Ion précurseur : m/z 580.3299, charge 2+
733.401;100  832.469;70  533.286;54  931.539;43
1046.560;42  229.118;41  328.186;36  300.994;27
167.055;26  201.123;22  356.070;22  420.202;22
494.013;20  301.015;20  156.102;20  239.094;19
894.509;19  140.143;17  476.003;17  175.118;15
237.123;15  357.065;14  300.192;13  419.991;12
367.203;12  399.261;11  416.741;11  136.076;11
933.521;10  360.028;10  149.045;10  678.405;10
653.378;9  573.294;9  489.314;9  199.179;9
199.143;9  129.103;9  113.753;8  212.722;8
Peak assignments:
- 175.118: y1 +R
- 420.202: y3 +MN
- 533.286: y4 +L
- 733.401: y5 +K[Lactyl]
- 367.203: y5 2+
- 832.469: y6 +V
- 416.741: y6 2+
- 931.539: y7 +V
- 1046.560: y8 +D
- 229.118: b2 +ID
- 328.186: b3 +V
- 201.123: a2
- 300.192: a3
- 199.143: int. VV
- 399.261: int. VVK[Lactyl]
Call: IDVVK[Lactyl]LMNR (confidence 0.90)
Modified residues: lactylation on K5
Mass error: +1.9 ppm
Intensity explained: 58%
Bond coverage: 7 of 8
From protein: Translation elongation factor 2 (LOC113213389, A0A6J1T4J1)
Residues: 241-249

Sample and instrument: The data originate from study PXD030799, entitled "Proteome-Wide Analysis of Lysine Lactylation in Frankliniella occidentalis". This one is from Frankliniella sp. BIOUG14947-G11. Recorded for this sample: material: whole insect; extract: anti-lactyllysine immunoaffinity enrichment. The proteins had been digested by trypsin. Acquisition: HCD on Q Exactive HF.